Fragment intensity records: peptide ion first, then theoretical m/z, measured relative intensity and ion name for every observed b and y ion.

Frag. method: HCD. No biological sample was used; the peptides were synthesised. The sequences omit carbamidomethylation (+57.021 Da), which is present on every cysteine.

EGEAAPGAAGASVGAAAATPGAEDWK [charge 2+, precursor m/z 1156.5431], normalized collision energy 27
316.114|3 "b3"
333.192|9 "y2"
387.151|4 "b4"
448.219|3 "y3"
458.188|13 "b5"
555.241|2 "b6"
577.262|3 "y4"
612.262|2 "b7"
683.299|9 "b8"
705.320|2 "y6"
754.337|9 "b9"
802.373|57 "y7"
811.358|3 "b10"
882.395|8 "b11"
903.421|18 "y8"
927.953|100 "y21++"
963.471|11 "y22++"
969.427|3 "b12"
974.458|11 "y9"
1045.495|12 "y10"
1068.496|4 "b13"
1116.532|11 "y11"
1125.517|2 "b14"
1187.569|4 "y12"
1196.554|3 "b15"
1244.591|22 "y13"
1267.591|3 "b16"
1338.628|3 "b17"
1343.659|5 "y14"
1409.666|3 "b18"
1430.691|10 "y15"
1501.728|2 "y16"
1510.713|5 "b19"
1558.750|12 "y17"
1629.787|8 "y18"
1700.824|1 "y19"
1757.845|2 "y20"
1854.898|17 "y21"

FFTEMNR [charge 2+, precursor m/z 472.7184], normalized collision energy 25
175.119|2 "y1"
289.162|2 "y2"
295.144|16 "b2"
325.650|2 "y5++"
396.192|2 "b3"
399.184|3 "y6++"
420.202|8 "y3"
549.245|14 "y4"
650.293|100 "y5"
797.361|16 "y6"

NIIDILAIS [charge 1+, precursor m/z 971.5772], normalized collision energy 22
228.134|2 "b2"
341.218|4 "b3"
456.245|15 "b4"
516.339|1 "y5"
569.329|29 "b5"
682.413|29 "b6"
753.451|100 "b7"
866.535|57 "b8"

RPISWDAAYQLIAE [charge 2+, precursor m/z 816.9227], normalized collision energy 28
148.060|14 "y1"
219.098|24 "y2"
254.161|2 "b2"
332.182|7 "y3"
367.245|3 "b3"
413.714|2 "b7++"
445.266|2 "y4"
449.233|11 "b8++"
530.764|28 "b9++"
594.793|100 "b10++"
640.357|2 "b5"
651.336|72 "b11++"
707.878|12 "b12++"
743.396|5 "b13++"
755.383|5 "b6"
826.421|8 "b7"
897.458|42 "b8"
1060.521|21 "b9"
1188.580|41 "b10"
1301.664|33 "b11"
1414.748|8 "b12"

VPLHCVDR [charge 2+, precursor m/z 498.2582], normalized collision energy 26
175.119|8 "y1"
197.128|9 "b2"
310.213|3 "b3"
343.656|18 "y5++"
389.214|2 "y3"
400.198|9 "y6++"
447.271|3 "b4"
448.724|100 "y7++"
549.245|14 "y4"
686.304|22 "y5"
799.388|19 "y6"
821.397|5 "b7"
896.441|9 "y7"

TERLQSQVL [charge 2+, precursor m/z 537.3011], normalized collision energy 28
132.102|14 "y1"
231.098|3 "b2"
231.170|24 "y2"
314.674|5 "b5++"
358.190|7 "b6++"
387.199|4 "b3"
422.220|34 "b7++"
446.261|1 "y4"
471.754|20 "b8++"
500.283|4 "b4"
628.341|29 "b5"
715.373|12 "b6"
843.432|100 "b7"
942.500|27 "b8"